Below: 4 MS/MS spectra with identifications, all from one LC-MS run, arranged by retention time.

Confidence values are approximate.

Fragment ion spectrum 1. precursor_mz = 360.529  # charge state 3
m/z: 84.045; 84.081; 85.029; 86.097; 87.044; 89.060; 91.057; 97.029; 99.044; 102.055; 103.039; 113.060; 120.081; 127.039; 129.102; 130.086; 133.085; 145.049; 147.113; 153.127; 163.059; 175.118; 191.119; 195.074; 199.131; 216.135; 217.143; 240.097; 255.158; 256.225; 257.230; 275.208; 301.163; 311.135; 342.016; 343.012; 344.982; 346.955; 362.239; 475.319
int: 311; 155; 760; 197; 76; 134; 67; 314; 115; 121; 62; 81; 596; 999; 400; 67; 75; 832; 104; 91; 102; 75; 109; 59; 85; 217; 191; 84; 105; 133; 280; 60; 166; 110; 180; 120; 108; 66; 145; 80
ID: QEAFEISKK
Confidence: fairly confident, 85%
Other candidates: nothing close
Backbone bonds with an ion: 4 of 8
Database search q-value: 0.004
Measured neutral mass: 1078.565 Da
Ion assignments: 120.081 imm(F); 129.102 y1-H2O+; 84.045 imm(E-H2O); 86.097 imm(L/I); 84.081 imm(K-NH3); 362.239 y3+; 102.055 imm(E); 311.135 b3-H2O+; 147.113 y1+; 240.097 b2-H2O+; 475.319 y4+; 130.086 y1-NH3+; 275.208 y2+

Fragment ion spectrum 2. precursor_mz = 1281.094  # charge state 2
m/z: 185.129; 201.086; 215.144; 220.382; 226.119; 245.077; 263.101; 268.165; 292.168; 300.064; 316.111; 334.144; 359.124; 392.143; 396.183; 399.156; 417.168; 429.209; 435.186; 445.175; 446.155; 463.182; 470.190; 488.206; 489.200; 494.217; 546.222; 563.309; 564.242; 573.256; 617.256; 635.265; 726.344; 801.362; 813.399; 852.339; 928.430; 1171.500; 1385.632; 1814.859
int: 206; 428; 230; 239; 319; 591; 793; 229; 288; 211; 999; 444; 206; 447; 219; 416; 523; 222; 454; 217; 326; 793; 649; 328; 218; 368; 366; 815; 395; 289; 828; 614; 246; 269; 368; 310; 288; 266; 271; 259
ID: TAFDEAIAELDTLNEDSYKDSTL
Confidence: fairly confident, 90%
Other candidates: nothing close
Backbone bonds with an ion: 7 of 22
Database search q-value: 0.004
Protein: 14-3-3 protein theta (Ywhaq, P68254)
Organism: Mus musculus
Measured neutral mass: 2560.173 Da
Ion assignments: 316.111 internal DEA; 617.256 b6-H2O+; 563.309 y5+; 463.182 internal AFDE; 635.265 b6+; 435.186 b4+; 392.143 internal FDE; 813.399 y7+; 546.222 b5-H2O+; 928.430 y8+; 292.168 a3+; 1385.632 y12+; 801.362 b8-H2O+; 1171.500 y10+

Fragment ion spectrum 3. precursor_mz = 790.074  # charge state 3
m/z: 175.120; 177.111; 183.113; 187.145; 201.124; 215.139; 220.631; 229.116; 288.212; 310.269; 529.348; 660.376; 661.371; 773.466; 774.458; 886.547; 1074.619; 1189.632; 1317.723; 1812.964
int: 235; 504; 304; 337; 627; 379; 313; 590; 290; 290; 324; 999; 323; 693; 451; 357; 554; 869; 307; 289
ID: LDTLNEDSYKDSTLIMQLLR
Confidence: fairly confident, 90%
Other candidates: nothing close
Backbone bonds with an ion: 9 of 19
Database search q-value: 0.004
Measured neutral mass: 2367.200 Da
Ion assignments: 660.376 y5+; 1189.632 y10+; 773.466 y6+; 201.124 a2+; 229.116 b2+; 1074.619 y9+; 215.139 internal TL; 886.547 y7+; 529.348 y4+; 1317.723 y11+; 175.120 y1+

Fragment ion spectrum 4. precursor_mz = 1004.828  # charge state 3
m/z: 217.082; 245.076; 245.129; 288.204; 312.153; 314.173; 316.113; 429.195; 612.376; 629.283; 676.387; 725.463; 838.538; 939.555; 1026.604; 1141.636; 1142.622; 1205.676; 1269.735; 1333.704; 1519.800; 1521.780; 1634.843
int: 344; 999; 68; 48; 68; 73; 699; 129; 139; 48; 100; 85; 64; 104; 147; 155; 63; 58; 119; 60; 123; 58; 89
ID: DEAIAELDTLNEDSYKDSTLIM(+15.99)QLLR
Confidence: fairly confident, 90%
Other candidates: nothing close
Backbone bonds with an ion: 7 of 25
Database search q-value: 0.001
Protein: 14-3-3 protein theta (Ywhaq, P68254)
Organism: Mus musculus
Measured neutral mass: 3011.462 Da
Ion assignments: 245.076 b2+; 316.113 b3+; 217.082 a2+; 429.195 b4+; 676.387 y5+; 314.173 internal EAI; 1205.676 y10+; 629.283 b6+; 288.204 y2+

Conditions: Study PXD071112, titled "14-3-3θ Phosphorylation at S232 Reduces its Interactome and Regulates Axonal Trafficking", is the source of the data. The sample analysed here came from Mus musculus. The sample: material: cerebral cortex; genotype: Cre control; sex: male; time: 3 months of age; extract: anti-14-3-3θ immunoprecipitation. Digestion was done with trypsin. The mass spectrometer used was LTQ Orbitrap Velos, with HCD as the fragmentation method.